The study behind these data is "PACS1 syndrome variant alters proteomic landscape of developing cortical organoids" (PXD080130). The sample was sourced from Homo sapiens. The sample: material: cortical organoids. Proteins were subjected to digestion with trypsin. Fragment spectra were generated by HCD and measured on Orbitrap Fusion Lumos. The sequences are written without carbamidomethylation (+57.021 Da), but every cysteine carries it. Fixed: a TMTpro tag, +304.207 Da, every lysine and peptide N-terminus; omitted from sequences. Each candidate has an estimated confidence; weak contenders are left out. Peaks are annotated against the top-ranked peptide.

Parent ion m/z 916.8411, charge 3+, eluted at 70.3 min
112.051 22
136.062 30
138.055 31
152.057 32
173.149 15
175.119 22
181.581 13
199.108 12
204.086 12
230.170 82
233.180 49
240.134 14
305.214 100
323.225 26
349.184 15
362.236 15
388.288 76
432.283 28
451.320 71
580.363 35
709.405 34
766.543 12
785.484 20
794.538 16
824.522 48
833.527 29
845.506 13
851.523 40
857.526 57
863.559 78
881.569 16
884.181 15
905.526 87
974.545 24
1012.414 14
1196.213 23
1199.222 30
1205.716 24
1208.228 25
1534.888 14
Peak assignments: 305.214 tag ion | 362.236 b1 | 432.283 b3-98^2 | 451.320 y1 | 580.363 y2 | 709.405 y3 | 766.543 a2 | 794.538 b2 | 845.506 y10-98^2 | 863.559 b3-98 | 884.181 p-98^3 | 905.526 y5 | 974.545 y6-98
Proposed sequence: GKS[+79.9663]PVSKS[+79.9663]PVEEK (prob. 0.90); alternatively GKS[+79.9663]PVS[+79.9663]KSPVEEK (prob. 0.05)
Mods: phosphorylation on S3 and phosphorylation on S8; Molecular formula: C91[13C]28H204N20[15N]8O39P2; Intensity explained: 40%; From protein: Neurofilament medium polypeptide (NEFM, P07197); Position in protein: 665-677; Species: Homo sapiens; Precursor neutral mass: 2747.501 Da